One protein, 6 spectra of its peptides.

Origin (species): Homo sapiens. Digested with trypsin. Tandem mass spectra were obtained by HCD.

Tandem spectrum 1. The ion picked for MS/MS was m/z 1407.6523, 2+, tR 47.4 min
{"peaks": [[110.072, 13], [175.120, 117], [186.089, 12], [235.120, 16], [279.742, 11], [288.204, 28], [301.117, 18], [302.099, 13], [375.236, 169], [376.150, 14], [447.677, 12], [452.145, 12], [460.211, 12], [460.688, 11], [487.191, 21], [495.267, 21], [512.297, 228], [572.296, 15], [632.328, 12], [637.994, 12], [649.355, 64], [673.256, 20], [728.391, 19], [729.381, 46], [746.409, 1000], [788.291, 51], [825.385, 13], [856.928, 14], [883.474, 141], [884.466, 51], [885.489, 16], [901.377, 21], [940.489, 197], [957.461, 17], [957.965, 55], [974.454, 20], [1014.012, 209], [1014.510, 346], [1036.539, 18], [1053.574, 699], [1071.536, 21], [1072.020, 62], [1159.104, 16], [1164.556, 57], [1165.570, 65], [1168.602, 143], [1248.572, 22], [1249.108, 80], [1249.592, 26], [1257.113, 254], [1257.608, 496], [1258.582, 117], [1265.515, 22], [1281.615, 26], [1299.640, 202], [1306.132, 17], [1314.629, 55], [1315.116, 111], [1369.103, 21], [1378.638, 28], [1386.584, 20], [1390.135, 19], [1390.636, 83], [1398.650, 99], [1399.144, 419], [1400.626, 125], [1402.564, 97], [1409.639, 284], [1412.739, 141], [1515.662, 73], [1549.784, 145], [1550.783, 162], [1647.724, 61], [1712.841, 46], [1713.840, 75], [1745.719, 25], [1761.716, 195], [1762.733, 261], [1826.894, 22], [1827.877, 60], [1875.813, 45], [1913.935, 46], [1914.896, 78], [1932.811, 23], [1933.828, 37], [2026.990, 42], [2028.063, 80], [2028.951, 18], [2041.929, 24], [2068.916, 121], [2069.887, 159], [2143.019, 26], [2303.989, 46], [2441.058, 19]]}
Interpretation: GEDGQWDLSNYHLMDLGHPHHSIR (99%)
Matched peaks: 746.409 -> y6, 1053.574 -> y9, 1257.608 -> y21++ M+1, 1399.144 -> p-NH3++, 1014.510 -> y17++ M+1, 1762.733 -> b15 M+1, 1257.113 -> y21++, 512.297 -> y4, 1014.012 -> y17++, 1299.640 -> y11, 940.489 -> y8, 1761.716 -> b15, 375.236 -> y3, 1550.783 -> y13 M+1, 1549.784 -> y13, 1168.602 -> y10, 1412.739 -> y12, 883.474 -> y7, 2068.916 -> b18, 175.120 -> y1, 1398.650 -> p-H2O++, 1402.564 -> b12, 1713.840 -> y14 M+1, 1515.662 -> b13, 649.355 -> y5, 1164.556 -> y19++, 1314.629 -> y22++, 788.291 -> b7, 1913.935 -> y16, 1712.841 -> y14, 729.381 -> y6-NH3, 2026.990 -> y17, 288.204 -> y2, 1281.615 -> y11-H2O, 1265.515 -> b11, 1826.894 -> y15, 1248.572 -> y21-NH3++, 495.267 -> y4-NH3, 901.377 -> b8, 1071.536 -> y18++, 673.256 -> b6, 728.391 -> y6-H2O, 301.117 -> DGQ internal, 1036.539 -> y9-NH3, 957.461 -> y16++, 235.120 -> HP internal, 572.296 -> PHHSI internal, 856.928 -> y14++, 110.072 -> Imm-H, 302.099 -> b3, 186.089 -> GQ internal, 632.328 -> y5-NH3

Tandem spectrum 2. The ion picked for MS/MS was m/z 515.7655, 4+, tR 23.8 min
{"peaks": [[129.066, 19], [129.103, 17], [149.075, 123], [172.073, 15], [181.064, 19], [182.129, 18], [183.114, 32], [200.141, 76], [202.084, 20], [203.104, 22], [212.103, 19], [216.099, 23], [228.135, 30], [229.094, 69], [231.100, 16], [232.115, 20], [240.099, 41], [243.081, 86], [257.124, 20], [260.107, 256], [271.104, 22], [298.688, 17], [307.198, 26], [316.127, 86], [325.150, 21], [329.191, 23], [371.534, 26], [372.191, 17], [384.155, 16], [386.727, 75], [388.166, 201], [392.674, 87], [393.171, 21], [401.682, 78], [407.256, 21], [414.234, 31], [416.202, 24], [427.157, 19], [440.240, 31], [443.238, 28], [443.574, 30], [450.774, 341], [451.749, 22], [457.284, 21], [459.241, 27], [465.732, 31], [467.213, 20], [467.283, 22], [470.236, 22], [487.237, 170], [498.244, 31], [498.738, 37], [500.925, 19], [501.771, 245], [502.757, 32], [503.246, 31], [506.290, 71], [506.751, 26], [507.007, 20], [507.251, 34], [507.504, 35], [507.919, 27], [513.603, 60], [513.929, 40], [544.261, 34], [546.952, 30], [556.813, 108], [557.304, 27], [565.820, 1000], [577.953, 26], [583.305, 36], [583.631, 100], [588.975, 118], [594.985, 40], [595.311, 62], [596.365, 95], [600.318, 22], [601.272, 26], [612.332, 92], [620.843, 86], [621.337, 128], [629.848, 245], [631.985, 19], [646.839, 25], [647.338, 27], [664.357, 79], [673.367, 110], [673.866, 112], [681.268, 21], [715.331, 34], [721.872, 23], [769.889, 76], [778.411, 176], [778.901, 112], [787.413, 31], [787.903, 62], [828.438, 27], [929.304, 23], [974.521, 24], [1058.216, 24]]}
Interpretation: MQQVGGNSQTESSLPGRRK (99%)
Matched peaks: 565.820 -> y10++, 450.774 -> y8++, 260.107 -> b2, 629.848 -> y11++, 388.166 -> b3, 778.411 -> y15-H2O++, 487.237 -> b4, 621.337 -> y11-NH3++, 673.866 -> y12++ M+1, 778.901 -> y15-NH3++, 673.367 -> y12++, 556.813 -> y10-H2O++, 596.365 -> y5-NH3, 243.081 -> b2-NH3, 620.843 -> y11-H2O++, 316.127 -> GGNS internal, 664.357 -> y12-H2O++, 200.141 -> QV-CO internal, 506.290 -> y9-H2O++, 229.094 -> GGN internal, 715.331 -> b7, 544.261 -> b5, 787.413 -> y15++, 228.135 -> QV internal, 459.241 -> a4, 557.304 -> y10-NH3++, 828.438 -> y16-NH3++, 307.198 -> y5++, 601.272 -> b6, 216.099 -> SQ internal, 721.872 -> y13-NH3++, 203.104 -> TE-CO internal, 467.283 -> PGRR internal, 407.256 -> y7++, 202.084 -> NS internal, 257.124 -> QQ internal, 232.115 -> a2, 129.103 -> y1-H2O, 298.688 -> y5-NH3++, 231.100 -> TE internal, 172.073 -> GN internal

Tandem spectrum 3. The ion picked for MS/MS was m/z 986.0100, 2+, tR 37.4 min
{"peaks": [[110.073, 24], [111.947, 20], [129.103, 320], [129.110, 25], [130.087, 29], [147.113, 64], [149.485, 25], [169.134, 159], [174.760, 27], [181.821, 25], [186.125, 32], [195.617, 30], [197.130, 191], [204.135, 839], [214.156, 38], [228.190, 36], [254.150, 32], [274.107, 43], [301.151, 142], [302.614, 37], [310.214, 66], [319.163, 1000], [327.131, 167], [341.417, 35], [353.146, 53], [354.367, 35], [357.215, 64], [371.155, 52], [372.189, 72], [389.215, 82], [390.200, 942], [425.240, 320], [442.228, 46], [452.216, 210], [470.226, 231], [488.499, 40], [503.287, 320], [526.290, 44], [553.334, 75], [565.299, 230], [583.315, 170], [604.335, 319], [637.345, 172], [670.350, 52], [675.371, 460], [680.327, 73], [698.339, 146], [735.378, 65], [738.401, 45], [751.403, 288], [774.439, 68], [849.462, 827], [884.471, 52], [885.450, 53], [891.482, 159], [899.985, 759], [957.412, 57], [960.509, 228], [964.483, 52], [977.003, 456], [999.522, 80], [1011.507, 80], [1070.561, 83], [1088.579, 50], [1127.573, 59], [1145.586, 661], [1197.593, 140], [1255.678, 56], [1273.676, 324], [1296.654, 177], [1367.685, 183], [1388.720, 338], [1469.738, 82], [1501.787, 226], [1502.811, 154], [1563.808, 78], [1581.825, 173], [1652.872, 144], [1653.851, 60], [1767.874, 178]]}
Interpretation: GDTPVLDKGQGEVATIAN[Deamidated]GK (99%)
Matched peaks: 319.163 -> y3, 390.200 -> y4, 204.135 -> y2, 849.462 -> y17++, 899.985 -> y18++, 1145.586 -> y12, 675.371 -> y7, 977.003 -> p-H2O++, 1388.720 -> y14, 1273.676 -> y13, 425.240 -> PVLD internal, 503.287 -> y5, 129.103 -> y1-H2O, 604.335 -> y6, 751.403 -> y15++, 470.226 -> b5, 565.299 -> b6-H2O, 960.509 -> y10, 1501.787 -> y15, 452.216 -> b5-H2O, 197.130 -> PV internal, 1367.685 -> b14, 1767.874 -> b18, 1296.654 -> b13, 1581.825 -> b16, 637.345 -> y13++, 583.315 -> b6, 169.134 -> PV-CO internal, 891.482 -> y18-NH3++, 698.339 -> b7, 1652.872 -> b17, 301.151 -> y3-H2O, 1197.593 -> b12, 1070.561 -> y11-H2O, 1011.507 -> b10, 1563.808 -> b16-H2O, 553.334 -> PVLDK internal, 680.327 -> b7-H2O, 372.189 -> y4-H2O, 774.439 -> y8, 310.214 -> PVL internal, 147.113 -> y1, 357.215 -> LDK internal, 1127.573 -> y12-H2O, 1255.678 -> y13-H2O, 353.146 -> b4-H2O, 371.155 -> b4, 1088.579 -> y11, 274.107 -> b3, 186.125 -> y2-H2O, 130.087 -> y1-NH3

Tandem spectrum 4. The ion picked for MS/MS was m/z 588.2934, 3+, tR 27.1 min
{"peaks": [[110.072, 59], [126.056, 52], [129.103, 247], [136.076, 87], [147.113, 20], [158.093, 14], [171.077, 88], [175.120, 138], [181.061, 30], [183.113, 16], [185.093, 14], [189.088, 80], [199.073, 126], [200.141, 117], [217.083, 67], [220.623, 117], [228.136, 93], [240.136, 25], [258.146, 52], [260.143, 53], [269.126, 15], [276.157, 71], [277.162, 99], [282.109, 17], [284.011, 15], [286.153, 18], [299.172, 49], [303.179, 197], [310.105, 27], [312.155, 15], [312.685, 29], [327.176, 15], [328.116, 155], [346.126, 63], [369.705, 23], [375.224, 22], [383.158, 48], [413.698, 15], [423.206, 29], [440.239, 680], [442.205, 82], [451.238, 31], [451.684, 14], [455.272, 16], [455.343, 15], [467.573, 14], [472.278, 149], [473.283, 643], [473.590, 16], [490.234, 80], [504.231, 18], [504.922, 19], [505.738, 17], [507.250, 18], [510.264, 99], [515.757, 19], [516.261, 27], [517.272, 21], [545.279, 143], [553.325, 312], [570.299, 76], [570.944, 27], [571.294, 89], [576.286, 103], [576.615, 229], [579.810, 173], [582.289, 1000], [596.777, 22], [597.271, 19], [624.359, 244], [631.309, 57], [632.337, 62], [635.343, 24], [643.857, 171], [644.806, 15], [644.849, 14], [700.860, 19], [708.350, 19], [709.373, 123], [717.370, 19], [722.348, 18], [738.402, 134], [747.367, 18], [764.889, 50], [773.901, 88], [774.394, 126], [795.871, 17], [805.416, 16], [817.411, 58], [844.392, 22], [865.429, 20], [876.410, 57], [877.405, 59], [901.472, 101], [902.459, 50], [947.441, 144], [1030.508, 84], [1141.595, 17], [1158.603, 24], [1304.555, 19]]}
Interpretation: ESEMKKEYNALHQR (99%)
Matched peaks: 582.289 -> p-H2O+++, 440.239 -> y3, 553.325 -> y4, 624.359 -> y5, 303.179 -> y2, 579.810 -> y9++, 643.857 -> y10++, 328.116 -> b3-H2O, 545.279 -> y13+++, 175.120 -> y1, 738.402 -> y6, 199.073 -> b2-H2O, 709.373 -> y11++, 220.623 -> y3++, 901.472 -> y7, 277.162 -> y4++, 571.294 -> y9-NH3++, 773.901 -> y12++, 136.076 -> Imm-Y, 1030.508 -> y8, 189.088 -> a2, 217.083 -> b2, 346.126 -> b3, 110.072 -> Imm-H, 817.411 -> y13++, 260.143 -> MK internal, 258.146 -> KE internal, 764.889 -> y12-H2O++, 299.172 -> NAL internal, 451.238 -> y7++, 312.685 -> y5++, 423.206 -> y3-NH3, 240.136 -> KE-H2O internal, 1158.603 -> y9, 635.343 -> y10-NH3++, 369.705 -> y6++, 844.392 -> b7-H2O, 596.777 -> b10-H2O++, 515.757 -> y8++, 597.271 -> b10-NH3++, 700.860 -> y11-NH3++, 286.153 -> y2-NH3, 504.231 -> b8-H2O++, 507.250 -> y8-NH3++, 1141.595 -> y9-NH3, 158.093 -> y1-NH3

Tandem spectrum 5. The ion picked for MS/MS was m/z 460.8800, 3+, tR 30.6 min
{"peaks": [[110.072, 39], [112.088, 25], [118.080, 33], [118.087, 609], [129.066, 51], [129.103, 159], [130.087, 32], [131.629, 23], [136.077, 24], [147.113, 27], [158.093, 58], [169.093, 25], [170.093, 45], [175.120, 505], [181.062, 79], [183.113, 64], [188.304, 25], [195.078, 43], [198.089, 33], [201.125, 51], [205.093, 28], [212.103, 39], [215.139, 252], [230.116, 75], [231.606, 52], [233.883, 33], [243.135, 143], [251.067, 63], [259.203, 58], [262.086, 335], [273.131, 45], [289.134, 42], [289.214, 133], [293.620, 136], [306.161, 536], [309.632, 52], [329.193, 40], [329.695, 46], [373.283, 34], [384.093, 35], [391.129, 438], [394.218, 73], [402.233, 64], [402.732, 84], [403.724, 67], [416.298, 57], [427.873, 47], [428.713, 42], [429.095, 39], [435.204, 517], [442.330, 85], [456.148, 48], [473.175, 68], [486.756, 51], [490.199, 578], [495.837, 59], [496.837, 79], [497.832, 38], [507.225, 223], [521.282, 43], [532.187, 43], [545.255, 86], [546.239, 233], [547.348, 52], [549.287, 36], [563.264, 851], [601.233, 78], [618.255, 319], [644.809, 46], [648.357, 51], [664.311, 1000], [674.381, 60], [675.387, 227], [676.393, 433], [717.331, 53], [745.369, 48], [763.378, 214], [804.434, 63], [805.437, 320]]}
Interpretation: NM[Oxidation]EVQVTQEMR (90%)
Matched peaks: 664.311 -> y5, 563.264 -> y4, 490.199 -> b4, 306.161 -> y2, 435.204 -> y3, 175.120 -> y1, 391.129 -> b3, 262.086 -> b2, 618.255 -> b5, 546.239 -> y4-NH3, 763.378 -> y6, 545.255 -> y4-H2O, 601.233 -> b5-NH3, 230.116 -> TQ internal, 473.175 -> b4-NH3, 183.113 -> VT-H2O internal, 158.093 -> y1-NH3, 717.331 -> b6, 486.756 -> y8-H2O++, 201.125 -> VT internal, 745.369 -> y6-H2O, 273.131 -> y4-H2O++, 289.134 -> y2-NH3, 212.103 -> TQ-H2O internal, 198.089 -> b2-CH4SO, 112.088 -> Imm-R-NH3

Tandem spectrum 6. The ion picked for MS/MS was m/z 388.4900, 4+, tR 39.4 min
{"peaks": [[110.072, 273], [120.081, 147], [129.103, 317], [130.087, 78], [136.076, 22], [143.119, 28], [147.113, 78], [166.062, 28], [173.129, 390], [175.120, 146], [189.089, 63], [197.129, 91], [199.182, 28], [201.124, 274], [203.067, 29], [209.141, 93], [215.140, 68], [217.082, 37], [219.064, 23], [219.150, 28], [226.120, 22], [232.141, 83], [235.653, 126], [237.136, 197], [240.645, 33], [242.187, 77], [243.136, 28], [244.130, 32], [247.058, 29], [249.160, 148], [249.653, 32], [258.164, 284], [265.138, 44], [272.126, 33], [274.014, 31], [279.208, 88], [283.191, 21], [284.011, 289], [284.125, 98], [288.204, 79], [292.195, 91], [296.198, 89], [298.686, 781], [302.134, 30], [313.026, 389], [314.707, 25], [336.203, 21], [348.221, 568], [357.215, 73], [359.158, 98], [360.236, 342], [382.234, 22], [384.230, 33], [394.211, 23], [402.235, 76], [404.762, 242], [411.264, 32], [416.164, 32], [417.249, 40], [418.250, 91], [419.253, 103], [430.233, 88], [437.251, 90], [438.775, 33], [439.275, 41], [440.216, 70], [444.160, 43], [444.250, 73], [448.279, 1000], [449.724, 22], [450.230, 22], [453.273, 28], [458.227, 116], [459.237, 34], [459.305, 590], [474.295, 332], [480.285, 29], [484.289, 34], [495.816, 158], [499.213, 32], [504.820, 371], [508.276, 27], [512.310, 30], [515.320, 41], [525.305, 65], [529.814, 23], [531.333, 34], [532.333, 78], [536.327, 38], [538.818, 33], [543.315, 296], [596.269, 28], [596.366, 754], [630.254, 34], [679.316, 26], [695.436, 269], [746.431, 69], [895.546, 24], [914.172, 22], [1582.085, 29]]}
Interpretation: LKDSVLSLVHVKGR (90%)
Matched peaks: 448.279 -> y8++, 298.686 -> y5++, 596.366 -> y5, 459.305 -> y4, 348.221 -> y6++, 173.129 -> LS-CO internal, 504.820 -> y9++, 360.236 -> y3, 543.315 -> b5, 201.124 -> LS internal, 110.072 -> Imm-H, 695.436 -> y6, 404.762 -> y7++, 237.136 -> VH internal, 495.816 -> y9-H2O++, 175.120 -> y1, 284.125 -> DSV-H2O internal, 209.141 -> VH-CO internal, 437.251 -> SLVH internal, 430.233 -> KDSV internal, 232.141 -> y2, 242.187 -> b2, 444.250 -> b4, 357.215 -> b3, 525.305 -> b5-H2O, 515.320 -> a5, 439.275 -> y8-H2O++, 384.230 -> p-NH3++++, 244.130 -> KD internal, 302.134 -> DSV internal, 203.067 -> DS internal, 895.546 -> y8, 336.203 -> VHV internal

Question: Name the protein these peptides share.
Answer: C-Jun-amino-terminal kinase-interacting protein 3 (MAPK8IP3, Q9UPT6).

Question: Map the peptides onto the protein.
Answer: ESEMKKEYNALHQR (154-167), MQQVGGNSQTESSLPGRRK (184-202), NMEVQVTQEMR (316-326), GDTPVLDKGQGEVATIANGK (866-885), LKDSVLSLVHVKGR (998-1011), GEDGQWDLSNYHLMDLGHPHHSIR (1027-1050).

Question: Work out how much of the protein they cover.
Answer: A total of 102 of 1336 residues (8%).